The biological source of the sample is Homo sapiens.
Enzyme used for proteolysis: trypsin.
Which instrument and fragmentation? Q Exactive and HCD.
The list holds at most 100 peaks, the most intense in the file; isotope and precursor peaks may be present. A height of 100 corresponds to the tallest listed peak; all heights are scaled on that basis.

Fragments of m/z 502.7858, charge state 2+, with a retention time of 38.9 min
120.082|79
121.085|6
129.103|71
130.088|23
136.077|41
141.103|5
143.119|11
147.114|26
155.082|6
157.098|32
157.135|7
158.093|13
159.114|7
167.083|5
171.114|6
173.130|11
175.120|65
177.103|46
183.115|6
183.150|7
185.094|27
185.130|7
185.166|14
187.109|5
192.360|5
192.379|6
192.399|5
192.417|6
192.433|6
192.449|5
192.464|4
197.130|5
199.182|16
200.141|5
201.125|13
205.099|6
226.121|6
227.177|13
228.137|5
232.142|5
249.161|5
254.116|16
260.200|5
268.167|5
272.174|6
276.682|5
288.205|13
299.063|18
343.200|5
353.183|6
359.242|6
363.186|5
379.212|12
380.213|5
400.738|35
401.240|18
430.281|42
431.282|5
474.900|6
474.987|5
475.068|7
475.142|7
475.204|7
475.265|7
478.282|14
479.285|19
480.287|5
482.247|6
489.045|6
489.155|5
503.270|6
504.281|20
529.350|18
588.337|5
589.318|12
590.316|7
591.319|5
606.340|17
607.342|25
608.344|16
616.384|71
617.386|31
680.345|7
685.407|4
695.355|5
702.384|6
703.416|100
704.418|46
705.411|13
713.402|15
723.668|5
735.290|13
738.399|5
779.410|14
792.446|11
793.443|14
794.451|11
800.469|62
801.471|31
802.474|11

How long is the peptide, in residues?
Residues: 10.

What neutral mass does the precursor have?
1003.557 Da [(m/z − 1.00728) × 2].

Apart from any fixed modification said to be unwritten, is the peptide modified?
No, none to report.

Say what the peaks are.
y1 +R 175.12, y2 +L 288.21, y3 +A 359.24, y4 +A 430.28, y5 +V 529.35, y6 +S 616.38, y7 +S 703.42, y8 +P 800.47, y8^2 400.74, b2 +GF 205.10, y1-NH3 158.09, y7-H2O 685.41, a2 177.10, int(VA-CO) 143.12, int(PS-CO) 157.10, int(AL-CO) 157.14, int(SV-CO) 159.11, int(PS-H2O) 167.08, int(VA) 171.11, int(PS) 185.09, int(AL) 185.13, int(SV) 187.11, imm F 120.08, imm F 13C 121.09, y8^2 13C 401.24, y4 13C 431.28, y6 13C 617.39, y7 13C 704.42, y8 13C 801.47, y8 13C2 802.47

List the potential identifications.
GFPSSVAALR
ID confidence: 99%